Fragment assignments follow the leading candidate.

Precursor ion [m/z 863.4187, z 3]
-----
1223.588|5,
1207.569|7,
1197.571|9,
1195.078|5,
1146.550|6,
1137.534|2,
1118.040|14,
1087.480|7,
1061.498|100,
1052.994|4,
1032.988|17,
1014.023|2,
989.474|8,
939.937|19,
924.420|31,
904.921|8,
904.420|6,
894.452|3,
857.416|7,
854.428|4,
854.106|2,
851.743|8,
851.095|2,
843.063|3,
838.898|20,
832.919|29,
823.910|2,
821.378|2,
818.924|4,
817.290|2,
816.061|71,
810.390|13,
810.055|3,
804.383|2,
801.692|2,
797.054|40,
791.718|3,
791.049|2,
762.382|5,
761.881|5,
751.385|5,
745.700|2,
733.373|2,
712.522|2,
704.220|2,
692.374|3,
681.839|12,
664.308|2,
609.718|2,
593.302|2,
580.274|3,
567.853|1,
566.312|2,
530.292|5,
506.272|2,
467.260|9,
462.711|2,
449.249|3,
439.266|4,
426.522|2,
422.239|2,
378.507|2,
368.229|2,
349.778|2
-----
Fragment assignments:
- 664.308: y6
- 924.420: y8 +PY
- 462.711: y8++
- 1087.480: y9 +Y
- 810.390: y13++
- 838.898: y14++ +G
- 904.420: y15++ +M
- 939.937: y16++ +A
- 989.474: y17++ +V
- 1032.988: y18++ +S
- 1061.498: y19++ +G
- 1118.040: y20++ +L
- 1146.550: y21++ +G
- 1195.078: y22++ +P
- 797.054: y22+++
- 1223.588: y23++ +G
- 816.061: y23+++
- 467.260: b6
- 751.385: b16++
- 832.919: b17++ +Y
- 1207.569: b24++
- 1052.994: y19-NH3++
- 449.249: b6-H2O
- 506.272: b7-H2O
- 593.302: b8-H2O
- 692.374: b9-H2O
- 894.452: b11-H2O
- 823.910: b17-H2O++
- 439.266: a6
- 857.416: prec-H2O+++
- 904.921: y15++ 13C
Top candidate: AAGPGLGSVAMGPR[Methyl]QHYPYGGPYDR 85%
Modified residues: methylation on R14 | Formula: C115H170N34O33S | Calculated mass: 2587.2390 Da | Protein match: AT-rich interactive domain-containing protein 1A (Arid1a, A2BH40) | Protein positions: 1264-1288 | Measured neutral mass: 2587.234 Da

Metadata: organism=Mus musculus. The sample: strain: mouse embryonic stem cells; material: nuclear extract; treatment: DSSO cross-linking; extract: anti-ARID1A immunoprecipitation, high-pH reversed-phase fractionated. The enzyme used for digestion was trypsin. Data were collected with CID fragmentation on Orbitrap Fusion Lumos.